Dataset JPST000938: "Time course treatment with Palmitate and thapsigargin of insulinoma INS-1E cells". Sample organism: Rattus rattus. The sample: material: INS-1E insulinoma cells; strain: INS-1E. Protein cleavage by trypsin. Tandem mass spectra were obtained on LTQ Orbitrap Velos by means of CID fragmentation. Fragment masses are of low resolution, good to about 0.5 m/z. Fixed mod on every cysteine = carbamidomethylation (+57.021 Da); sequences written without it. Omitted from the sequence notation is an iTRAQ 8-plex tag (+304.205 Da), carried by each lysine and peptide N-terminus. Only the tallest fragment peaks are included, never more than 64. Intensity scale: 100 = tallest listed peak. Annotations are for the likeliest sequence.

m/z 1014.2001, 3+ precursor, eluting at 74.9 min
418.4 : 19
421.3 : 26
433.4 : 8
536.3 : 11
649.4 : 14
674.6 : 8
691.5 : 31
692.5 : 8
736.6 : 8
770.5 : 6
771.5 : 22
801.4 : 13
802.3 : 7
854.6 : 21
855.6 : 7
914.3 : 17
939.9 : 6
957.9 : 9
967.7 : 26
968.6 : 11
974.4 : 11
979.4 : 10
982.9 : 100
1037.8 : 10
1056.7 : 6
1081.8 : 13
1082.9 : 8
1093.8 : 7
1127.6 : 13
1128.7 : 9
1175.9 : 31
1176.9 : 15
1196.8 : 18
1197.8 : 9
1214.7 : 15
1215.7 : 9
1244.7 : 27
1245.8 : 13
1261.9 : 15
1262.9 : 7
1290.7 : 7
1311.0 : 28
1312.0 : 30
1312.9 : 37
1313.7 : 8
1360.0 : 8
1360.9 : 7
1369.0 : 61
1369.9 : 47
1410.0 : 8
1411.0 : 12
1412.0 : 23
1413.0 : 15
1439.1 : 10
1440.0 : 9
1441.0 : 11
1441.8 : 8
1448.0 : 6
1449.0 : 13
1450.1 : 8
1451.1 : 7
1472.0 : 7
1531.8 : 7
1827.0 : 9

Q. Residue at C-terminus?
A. Arginine [R].

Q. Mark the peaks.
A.
421.3 y3
536.3 y4
649.4 y5
1081.8 y6
1244.7 y7
1472.0 y9
736.6 y9 2+
801.4 y10 2+
1827.0 y12
914.3 y12 2+
957.9 y13 2+
1037.8 y14 2+
1175.9 y16 2+
1261.9 y18 2+
1312.0 y19 2+
418.4 b1
691.5 b4
854.6 b5
967.7 b6
1127.6 b7
1214.7 b8
1311.0 b17 2+
1196.8 b15 2+ or b8-H2O
692.5 b4 13C
855.6 b5 13C
968.6 b6 13C
1082.9 y6 13C
1128.7 b7 13C
1215.7 b8 13C
1245.8 y7 13C

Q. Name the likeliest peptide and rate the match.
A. ITGDYLCSPEENIYKIDFVR (99%)

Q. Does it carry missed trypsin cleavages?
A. Yes: after K15 (1 in all).